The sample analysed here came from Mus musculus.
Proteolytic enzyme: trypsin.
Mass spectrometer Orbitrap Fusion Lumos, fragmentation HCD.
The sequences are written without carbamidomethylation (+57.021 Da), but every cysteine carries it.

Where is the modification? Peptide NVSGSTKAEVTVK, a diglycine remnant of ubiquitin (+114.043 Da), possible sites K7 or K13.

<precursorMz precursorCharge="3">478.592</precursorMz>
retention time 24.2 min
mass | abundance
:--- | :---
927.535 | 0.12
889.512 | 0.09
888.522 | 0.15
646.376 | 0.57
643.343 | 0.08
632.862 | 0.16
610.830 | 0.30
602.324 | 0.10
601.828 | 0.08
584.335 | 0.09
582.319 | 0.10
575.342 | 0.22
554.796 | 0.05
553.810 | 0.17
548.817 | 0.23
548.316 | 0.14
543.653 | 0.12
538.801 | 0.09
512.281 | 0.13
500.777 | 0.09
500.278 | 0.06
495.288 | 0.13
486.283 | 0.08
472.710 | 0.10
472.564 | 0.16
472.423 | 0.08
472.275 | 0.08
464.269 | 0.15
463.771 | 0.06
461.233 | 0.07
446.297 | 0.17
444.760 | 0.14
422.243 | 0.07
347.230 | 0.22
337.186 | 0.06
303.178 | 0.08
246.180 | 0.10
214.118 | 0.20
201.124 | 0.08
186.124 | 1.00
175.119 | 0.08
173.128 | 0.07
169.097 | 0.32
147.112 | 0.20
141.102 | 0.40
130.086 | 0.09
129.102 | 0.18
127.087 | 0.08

K7, not K13, is consistent with y3 at 347.230, y5 at 575.342 and y6 at 646.376. The modification resides on K7; written in full, NVSGSTK[GG]AEVTVK.

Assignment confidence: 0.99
Fragment assignments: 129.102: y1-H2O, 130.086: y1-NH3, 147.112: y1, 173.128: VT-CO internal, 186.124: a2, 201.124: VT internal, 214.118: b2, 246.180: y2, 347.230: y3, 444.760: y7^2+, 446.297: y4, 486.283: y8-H2O^2+, 495.288: y8^2+, 538.801: y9^2+, 575.342: y5, 601.828: y11-H2O^2+, 602.324: y11-NH3^2+, 610.830: y11^2+, 646.376: y6, 888.522: y7